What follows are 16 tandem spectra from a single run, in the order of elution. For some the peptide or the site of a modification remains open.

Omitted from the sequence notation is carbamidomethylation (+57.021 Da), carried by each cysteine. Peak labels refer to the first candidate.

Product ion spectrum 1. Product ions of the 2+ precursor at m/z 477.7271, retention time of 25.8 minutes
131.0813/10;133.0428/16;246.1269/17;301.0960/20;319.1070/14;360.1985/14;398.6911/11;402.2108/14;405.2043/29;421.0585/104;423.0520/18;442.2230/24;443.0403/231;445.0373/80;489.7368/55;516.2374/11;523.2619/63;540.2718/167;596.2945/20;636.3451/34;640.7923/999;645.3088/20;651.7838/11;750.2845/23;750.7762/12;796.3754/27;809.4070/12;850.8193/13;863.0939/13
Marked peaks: a2 131.0813; C(cam) immonium 133.0428; b3-H2O 301.0960; b3 319.1070; y3 360.1985; y6++ 398.6911; y4 523.2619; y5 636.3451; y6 796.3754
Top hit: GTCIYQGR (0.90)

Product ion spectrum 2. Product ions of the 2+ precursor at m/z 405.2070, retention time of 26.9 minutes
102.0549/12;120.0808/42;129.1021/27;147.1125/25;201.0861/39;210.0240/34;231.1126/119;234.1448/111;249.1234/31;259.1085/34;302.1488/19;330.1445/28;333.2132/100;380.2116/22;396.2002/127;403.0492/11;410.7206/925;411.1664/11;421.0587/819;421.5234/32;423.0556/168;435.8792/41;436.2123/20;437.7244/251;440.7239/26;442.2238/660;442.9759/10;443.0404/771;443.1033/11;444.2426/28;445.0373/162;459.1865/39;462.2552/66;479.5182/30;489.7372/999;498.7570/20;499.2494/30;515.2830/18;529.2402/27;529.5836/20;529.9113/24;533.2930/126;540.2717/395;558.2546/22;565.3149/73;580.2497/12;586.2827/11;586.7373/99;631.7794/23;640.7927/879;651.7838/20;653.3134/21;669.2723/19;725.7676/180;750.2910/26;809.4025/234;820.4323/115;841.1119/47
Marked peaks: a1 102.0549; F immonium 120.0808; y1-H2O 129.1021; y1 147.1125; y2 234.1448; a2 249.1234; b2-H2O 259.1085; b3-H2O 330.1445; y3 333.2132; prec-H2O++ 396.2002; y4-H2O 444.2426; b4-H2O 459.1865; y4 462.2552; y5-H2O 515.2830; y5 533.2930; b5-H2O 558.2546; prec 809.4025
Top hit: EFAEVSK (0.90)

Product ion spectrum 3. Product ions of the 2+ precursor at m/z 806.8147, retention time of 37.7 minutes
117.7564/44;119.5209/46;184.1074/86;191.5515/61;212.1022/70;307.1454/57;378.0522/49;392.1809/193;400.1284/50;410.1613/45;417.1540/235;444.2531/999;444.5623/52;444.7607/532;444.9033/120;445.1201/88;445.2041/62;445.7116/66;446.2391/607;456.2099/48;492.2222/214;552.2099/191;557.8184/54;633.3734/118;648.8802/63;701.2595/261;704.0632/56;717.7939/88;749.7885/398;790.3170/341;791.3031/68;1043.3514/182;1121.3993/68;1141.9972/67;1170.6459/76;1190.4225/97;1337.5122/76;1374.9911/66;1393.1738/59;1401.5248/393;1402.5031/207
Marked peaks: a2 184.1074; b2 212.1022; y2 307.1454; y4 492.2222; y11++ 701.2595; y12-CH4SO++ 717.7939; y12++ 749.7885; y8 1043.3514; b9 1121.3993; y9 1190.4225; y11-CH4SO 1337.5122; y11 1401.5248; b12-CH4SO 1402.5031
Top hit: NPPNFCEM[+15.9949]DGQCK (0.99)

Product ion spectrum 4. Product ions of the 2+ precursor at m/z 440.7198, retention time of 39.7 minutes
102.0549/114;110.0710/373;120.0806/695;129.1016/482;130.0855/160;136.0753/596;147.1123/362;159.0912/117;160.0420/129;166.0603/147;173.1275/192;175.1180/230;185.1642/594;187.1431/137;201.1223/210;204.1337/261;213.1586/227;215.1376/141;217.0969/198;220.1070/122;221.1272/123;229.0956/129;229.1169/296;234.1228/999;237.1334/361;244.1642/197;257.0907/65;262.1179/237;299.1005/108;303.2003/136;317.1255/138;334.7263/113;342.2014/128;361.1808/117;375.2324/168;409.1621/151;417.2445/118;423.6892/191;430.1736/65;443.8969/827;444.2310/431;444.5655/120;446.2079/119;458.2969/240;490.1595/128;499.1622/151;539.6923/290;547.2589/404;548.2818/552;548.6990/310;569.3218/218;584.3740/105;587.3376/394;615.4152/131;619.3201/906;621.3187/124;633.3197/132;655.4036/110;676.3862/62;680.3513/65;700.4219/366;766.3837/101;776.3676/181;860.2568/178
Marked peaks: F immonium 120.0806; y1-H2O 129.1016; y1-NH3 130.0855; y1 147.1123; y2 204.1337; a2 234.1228; b2 262.1179; y3 303.2003; AMN internal 317.1255; y4 417.2445; y5 548.2818; y6 619.3201; y7 766.3837
Top hit: NFAMNVGK (0.99)

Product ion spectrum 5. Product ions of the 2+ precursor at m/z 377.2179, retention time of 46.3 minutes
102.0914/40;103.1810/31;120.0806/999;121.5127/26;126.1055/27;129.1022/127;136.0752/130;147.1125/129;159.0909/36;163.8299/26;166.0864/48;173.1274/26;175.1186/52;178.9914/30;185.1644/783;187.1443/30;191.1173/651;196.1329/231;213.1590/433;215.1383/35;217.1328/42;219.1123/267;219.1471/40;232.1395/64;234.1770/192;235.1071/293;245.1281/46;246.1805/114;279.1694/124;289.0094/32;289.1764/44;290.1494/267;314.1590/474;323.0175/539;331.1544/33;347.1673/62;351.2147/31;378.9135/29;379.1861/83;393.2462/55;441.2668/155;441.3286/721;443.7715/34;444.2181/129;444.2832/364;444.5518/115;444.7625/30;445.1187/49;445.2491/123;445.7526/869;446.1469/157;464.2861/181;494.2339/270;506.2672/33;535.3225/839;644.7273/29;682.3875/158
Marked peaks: F immonium 120.0806; y1-H2O 129.1022; y1 147.1125; a2 191.1173; b2 219.1123; y2 246.1805; b3 290.1494; y3 393.2462; y4 464.2861; y5 535.3225; y6 682.3875
Top hit: AFAAFVK (0.99)

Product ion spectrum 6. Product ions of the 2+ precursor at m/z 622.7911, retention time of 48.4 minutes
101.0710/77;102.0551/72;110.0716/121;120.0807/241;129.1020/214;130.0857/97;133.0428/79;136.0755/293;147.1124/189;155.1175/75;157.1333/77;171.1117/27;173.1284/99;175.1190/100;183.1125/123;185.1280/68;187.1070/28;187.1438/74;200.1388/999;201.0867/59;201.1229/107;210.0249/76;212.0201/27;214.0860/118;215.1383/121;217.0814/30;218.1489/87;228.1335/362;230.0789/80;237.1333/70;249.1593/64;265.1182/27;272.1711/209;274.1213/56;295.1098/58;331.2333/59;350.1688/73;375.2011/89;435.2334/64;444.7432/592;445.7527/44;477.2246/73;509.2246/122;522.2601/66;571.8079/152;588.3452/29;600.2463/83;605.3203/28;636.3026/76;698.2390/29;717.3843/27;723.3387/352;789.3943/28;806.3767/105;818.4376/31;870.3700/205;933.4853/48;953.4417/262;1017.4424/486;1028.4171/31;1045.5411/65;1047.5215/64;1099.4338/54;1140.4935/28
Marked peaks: F immonium 120.0807; Y immonium 136.0755; y1 175.1190; a2 200.1388; b2 228.1335; y2 272.1711; FM[+15.9949] internal 295.1098; b3 375.2011; y3 435.2334; y8-CH4SO++ 477.2246; y8++ 509.2246; y4 522.2601; y5 636.3026; y6 723.3387; y7-CH4SO 806.3767; y7 870.3700; y8-CH4SO 953.4417; y8 1017.4424
Top hit: NIFM[+15.9949]SNSYPR (0.99)

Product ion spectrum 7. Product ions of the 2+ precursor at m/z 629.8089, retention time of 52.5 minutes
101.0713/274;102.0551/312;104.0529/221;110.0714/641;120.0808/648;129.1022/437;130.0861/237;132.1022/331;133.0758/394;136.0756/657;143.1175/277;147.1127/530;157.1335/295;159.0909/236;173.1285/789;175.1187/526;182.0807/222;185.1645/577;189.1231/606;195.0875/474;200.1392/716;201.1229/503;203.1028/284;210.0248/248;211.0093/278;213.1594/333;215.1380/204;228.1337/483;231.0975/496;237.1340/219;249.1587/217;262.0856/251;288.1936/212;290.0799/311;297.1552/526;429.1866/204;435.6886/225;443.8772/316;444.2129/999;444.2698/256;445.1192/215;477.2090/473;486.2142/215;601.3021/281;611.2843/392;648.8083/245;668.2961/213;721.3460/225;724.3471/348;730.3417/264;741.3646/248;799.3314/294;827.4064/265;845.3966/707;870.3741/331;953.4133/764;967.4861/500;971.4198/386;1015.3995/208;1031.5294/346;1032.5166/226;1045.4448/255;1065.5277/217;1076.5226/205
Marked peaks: E immonium 102.0551; M immonium 104.0529; H immonium 110.0714; y1 132.1022; y2 189.1231; b2 237.1340; y3 288.1936; b9++ 435.6886; b10-H2O++ 477.2090; b10++ 486.2142; b7 668.2961; b8 799.3314; b9 870.3741; b10-H2O 953.4133; b10 971.4198
Top hit: HVGTEGSMATVGL (0.99)

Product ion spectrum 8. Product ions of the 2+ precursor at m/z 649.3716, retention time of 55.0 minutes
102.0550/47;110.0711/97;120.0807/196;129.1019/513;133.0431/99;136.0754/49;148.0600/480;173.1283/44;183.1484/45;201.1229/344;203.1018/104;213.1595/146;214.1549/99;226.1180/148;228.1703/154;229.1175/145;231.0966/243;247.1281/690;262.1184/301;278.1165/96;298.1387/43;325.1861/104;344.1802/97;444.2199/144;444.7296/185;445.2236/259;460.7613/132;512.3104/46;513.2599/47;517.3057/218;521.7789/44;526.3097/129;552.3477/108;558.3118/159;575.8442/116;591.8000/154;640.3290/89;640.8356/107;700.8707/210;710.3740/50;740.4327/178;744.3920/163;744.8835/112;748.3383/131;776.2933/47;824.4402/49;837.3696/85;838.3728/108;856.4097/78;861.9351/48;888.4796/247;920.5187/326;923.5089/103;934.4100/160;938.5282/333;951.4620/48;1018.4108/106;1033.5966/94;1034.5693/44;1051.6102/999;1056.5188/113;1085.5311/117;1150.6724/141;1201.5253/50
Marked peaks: E immonium 102.0550; y1 148.0600; LV internal 213.1595; PQ internal 226.1180; b2 228.1703; y2-H2O 229.1175; y2 247.1281; VPQ internal 325.1861; b9-H2O++ 460.7613; b10-H2O++ 517.3057; b10++ 526.3097; b5 552.3477; y5 558.3118; b11++ 575.8442; b7 740.4327; b9-H2O 920.5187; b9 938.5282; b10-H2O 1033.5966; b10 1051.6102; b11 1150.6724
Top hit: KVPQVSTPTLVE (0.99)

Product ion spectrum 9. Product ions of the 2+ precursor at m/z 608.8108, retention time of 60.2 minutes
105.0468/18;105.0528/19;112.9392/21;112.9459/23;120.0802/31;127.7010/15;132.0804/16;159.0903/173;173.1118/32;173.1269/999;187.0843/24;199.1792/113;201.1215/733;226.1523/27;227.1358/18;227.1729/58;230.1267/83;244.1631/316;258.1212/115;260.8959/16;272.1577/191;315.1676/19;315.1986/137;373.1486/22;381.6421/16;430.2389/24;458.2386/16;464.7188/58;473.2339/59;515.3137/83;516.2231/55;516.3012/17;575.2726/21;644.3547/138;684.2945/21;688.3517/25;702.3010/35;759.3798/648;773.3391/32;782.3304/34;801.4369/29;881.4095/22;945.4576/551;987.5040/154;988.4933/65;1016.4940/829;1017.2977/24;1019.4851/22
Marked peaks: W immonium 159.0903; a2 173.1269; b2 201.1215; y2-H2O 226.1523; y2-NH3 227.1358; AW-CO internal 230.1267; y2 244.1631; AW internal 258.1212; b3 272.1577; y3 315.1986; AWD internal 373.1486; a4 430.2389; b4 458.2386; y8-NH3++ 464.7188; y8++ 473.2339; y5 515.3137; y6 644.3547; b6-H2O 684.2945; b6 702.3010; y7 759.3798; y8 945.4576; y9 1016.4940
Top hit: SLAWDESLAPK (0.99)

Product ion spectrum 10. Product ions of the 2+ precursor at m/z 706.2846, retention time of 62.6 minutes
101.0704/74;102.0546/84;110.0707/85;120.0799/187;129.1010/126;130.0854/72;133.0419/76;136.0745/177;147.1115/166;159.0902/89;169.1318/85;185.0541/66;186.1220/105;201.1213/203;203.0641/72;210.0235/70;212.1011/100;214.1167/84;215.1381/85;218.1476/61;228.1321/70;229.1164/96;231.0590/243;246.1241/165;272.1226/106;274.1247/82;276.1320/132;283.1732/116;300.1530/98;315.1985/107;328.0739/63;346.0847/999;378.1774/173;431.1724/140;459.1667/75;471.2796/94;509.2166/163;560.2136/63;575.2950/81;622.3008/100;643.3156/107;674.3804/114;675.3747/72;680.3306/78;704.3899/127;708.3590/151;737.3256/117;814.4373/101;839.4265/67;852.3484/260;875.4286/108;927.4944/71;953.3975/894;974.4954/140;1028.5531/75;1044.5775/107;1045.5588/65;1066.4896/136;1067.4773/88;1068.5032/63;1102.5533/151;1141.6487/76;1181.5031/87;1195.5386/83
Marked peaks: y1-H2O 129.1010; y1-NH3 130.0854; C(cam) immonium 133.0419; y1 147.1115; y2-NH3 201.1213; a2 203.0641; IT internal 215.1381; y2 218.1476; DI internal 229.1164; b2 231.0590; b3-H2O 328.0739; b3 346.0847; y3 378.1774; a4 431.1724; b4 459.1667; y4 509.2166; b5 560.2136; y5 622.3008; y6 737.3256; y7 852.3484; y8 953.3975; y9 1066.4896; y10 1181.5031
Top hit: DDDITDDIMCAK (0.99)

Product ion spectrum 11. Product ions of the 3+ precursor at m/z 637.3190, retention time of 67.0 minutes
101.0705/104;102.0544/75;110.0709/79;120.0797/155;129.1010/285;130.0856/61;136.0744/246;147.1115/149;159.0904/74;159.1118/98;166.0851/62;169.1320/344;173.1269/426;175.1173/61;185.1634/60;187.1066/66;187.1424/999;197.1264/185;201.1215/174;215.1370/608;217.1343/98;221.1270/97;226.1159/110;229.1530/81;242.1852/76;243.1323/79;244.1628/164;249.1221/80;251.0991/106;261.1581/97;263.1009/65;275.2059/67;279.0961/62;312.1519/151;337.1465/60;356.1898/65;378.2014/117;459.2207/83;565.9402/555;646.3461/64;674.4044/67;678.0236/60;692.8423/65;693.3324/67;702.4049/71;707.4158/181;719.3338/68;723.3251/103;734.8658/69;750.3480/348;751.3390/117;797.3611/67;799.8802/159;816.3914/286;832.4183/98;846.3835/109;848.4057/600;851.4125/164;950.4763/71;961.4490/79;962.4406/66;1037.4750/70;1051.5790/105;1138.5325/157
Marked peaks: E immonium 102.0544; F immonium 120.0797; y1-H2O 129.1010; y1-NH3 130.0856; y1 147.1115; a2 187.1424; b2-H2O 197.1264; y2-NH3 201.1215; b2 215.1370; DF internal 263.1009; PVD internal 312.1519; PVDF internal 459.2207; y15+++ 565.9402; y6 723.3251; y13++ 750.3480; y14++ 799.8802; y15++ 848.4057; y7 851.4125; y9 1037.4750; y10 1138.5325
Top hit: TLPVDFVTADKFDENAK (0.99)

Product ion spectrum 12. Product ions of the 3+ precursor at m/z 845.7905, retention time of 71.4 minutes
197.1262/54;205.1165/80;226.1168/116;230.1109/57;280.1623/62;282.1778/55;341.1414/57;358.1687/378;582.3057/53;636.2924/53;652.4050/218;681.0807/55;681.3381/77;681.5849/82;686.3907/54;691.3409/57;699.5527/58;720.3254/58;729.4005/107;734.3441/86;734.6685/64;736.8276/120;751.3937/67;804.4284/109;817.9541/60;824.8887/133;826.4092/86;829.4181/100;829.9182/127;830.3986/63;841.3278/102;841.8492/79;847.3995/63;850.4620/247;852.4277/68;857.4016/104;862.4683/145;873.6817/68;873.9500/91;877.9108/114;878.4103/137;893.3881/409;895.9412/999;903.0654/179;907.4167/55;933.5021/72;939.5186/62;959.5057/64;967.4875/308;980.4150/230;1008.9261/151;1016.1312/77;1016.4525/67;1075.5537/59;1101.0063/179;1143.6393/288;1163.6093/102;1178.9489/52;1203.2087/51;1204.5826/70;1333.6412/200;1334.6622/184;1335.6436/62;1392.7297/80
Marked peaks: y2 205.1165; b10++ 582.3057; b6 691.3409; b7 804.4284; y8 862.4683; y9 933.5021; b8 967.4875; y11 1143.6393; b10 1163.6093; b12 1392.7297
Top hit: LNPTHQIYPVTQPLAPVHNPISV (0.90)

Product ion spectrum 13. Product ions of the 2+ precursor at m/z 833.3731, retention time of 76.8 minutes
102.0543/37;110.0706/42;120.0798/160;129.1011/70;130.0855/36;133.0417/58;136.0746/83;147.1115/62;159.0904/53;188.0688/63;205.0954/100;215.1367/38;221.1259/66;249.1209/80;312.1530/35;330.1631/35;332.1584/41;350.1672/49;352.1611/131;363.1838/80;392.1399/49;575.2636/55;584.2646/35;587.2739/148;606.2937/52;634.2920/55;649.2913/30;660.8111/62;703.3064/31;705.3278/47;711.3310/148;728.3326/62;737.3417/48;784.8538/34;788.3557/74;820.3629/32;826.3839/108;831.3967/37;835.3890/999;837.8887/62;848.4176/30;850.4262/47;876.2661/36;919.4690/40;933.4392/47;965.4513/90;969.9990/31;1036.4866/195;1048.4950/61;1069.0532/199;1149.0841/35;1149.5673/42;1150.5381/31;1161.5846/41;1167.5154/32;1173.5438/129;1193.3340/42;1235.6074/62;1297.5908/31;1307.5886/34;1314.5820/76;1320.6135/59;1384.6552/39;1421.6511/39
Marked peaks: a1 102.0543; H immonium 110.0706; F immonium 120.0798; W immonium 159.0904; y1 205.0954; y2 352.1611; b12-H2O++ 584.2646; b7 728.3326; b10-H2O 965.4513; b13 1314.5820
Top hit: EGFGHLSPTGTTEFW (0.50); else something unlisted (0.50)

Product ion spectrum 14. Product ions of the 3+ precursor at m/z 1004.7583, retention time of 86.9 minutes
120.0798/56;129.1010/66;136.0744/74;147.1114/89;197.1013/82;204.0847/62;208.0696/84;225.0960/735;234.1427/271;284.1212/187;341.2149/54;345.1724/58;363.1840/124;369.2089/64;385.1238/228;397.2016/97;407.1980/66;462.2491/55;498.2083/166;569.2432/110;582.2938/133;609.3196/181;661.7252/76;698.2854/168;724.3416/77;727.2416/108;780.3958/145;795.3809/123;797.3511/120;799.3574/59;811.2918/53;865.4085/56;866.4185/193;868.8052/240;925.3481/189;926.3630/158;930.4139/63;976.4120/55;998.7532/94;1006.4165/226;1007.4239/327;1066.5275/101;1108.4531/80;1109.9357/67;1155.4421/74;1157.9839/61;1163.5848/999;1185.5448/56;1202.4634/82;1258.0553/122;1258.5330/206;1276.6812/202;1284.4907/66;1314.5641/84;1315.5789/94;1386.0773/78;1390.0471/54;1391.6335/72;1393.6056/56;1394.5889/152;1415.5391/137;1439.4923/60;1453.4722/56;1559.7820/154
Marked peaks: F immonium 120.0798; y1-H2O 129.1010; y1 147.1114; a2 197.1013; b2 225.0960; y2 234.1427; PAD internal 284.1212; y3-H2O 345.1724; y3 363.1840; PSLA internal 369.2089; b3 385.1238; PADL internal 397.2016; y4 462.2491; b4 498.2083; b5 569.2432; y11++ 582.2938; y5 609.3196; b11++ 661.7252; b6 698.2854; y6 724.3416; b12++ 727.2416; y15++ 780.3958; y7 795.3809; b7 797.3511; b14++ 811.2918; y8 866.4185; b15++ 868.8052; b16++ 925.3481; prec-H2O+++ 998.7532; y10 1066.5275; y20++ 1108.4531; y21++ 1157.9839; y11 1163.5848; b22++ 1202.4634; y12 1276.6812; y24++ 1314.5641; y25-NH3++ 1386.0773; y25++ 1394.5889; b12 1453.4722; y15 1559.7820
Top hit: SHCIAEVENDEMPADLPSLAADFVESK with a calcium ion in place of two protons (+37.947 Da) (unlocalised) (0.90)

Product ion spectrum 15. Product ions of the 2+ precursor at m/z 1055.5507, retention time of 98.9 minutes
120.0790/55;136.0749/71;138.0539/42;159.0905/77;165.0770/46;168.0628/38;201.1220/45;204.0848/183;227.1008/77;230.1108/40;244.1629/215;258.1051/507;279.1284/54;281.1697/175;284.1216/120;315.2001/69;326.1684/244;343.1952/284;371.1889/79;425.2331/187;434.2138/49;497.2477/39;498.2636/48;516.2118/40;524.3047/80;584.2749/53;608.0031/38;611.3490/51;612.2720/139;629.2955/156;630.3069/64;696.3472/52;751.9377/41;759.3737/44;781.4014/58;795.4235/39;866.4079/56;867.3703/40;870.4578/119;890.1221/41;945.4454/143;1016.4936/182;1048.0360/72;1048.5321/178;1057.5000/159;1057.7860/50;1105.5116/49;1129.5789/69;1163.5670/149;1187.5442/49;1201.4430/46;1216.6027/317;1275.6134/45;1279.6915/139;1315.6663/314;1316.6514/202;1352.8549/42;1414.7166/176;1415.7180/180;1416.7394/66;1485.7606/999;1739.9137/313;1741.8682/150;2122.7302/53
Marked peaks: W immonium 159.0905; a3 230.1108; y2 244.1629; b3 258.1051; y3 315.2001; DIP internal 326.1684; a4 343.1952; b4 371.1889; PEVV internal 425.2331; PEVVV internal 524.3047; b7 696.3472; y7 759.3737; b8 795.4235; y16++ 870.4578; y8 945.4454; y9 1016.4936; y10 1129.5789; y11 1216.6027; y12 1315.6663; y16 1739.9137
Top hit: AADIPEVVVSLAWDESLAPK (0.99)

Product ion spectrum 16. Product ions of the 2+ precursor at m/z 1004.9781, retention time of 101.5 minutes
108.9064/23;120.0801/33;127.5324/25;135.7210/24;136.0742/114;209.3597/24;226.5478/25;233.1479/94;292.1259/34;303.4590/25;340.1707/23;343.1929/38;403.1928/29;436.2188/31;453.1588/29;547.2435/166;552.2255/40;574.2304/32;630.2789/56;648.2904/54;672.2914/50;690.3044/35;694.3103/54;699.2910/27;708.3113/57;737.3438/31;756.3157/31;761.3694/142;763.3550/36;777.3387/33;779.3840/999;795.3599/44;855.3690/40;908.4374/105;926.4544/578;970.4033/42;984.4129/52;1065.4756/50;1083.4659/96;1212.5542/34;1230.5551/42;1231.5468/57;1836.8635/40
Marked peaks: F immonium 120.0801; Y immonium 136.0742; y2 233.1479; YQ internal 292.1259; y3-H2O 343.1929; FPGT internal 403.1928; YSSD internal 453.1588; PGTYQ internal 547.2435; PGTYQT internal 648.2904; b7-H2O 690.3044; b7 708.3113; y7-H2O 761.3694; y7 779.3840; y8-H2O 908.4374; y8 926.4544; b9 970.4033; b10-H2O 1065.4756; b11-H2O 1212.5542; b11 1230.5551
Top hit: GVYSSDVFDIFPGTYQTL (0.90)

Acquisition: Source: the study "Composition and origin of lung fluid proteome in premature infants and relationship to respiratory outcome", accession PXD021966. The sample was obtained from Homo sapiens. Global proteomics of tracheal aspirate and plasma from intubated extremely premature infants with lung injury, to find the composition and origin of lung fluid proteins and candidate biomarkers of later respiratory outcome. This deposit contains tracheal aspirate and plasma runs from different infants. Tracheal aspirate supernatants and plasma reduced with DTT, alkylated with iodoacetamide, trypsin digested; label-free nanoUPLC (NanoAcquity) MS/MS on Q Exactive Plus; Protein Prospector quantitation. The protease here was trypsin. Precursors were fragmented using HCD.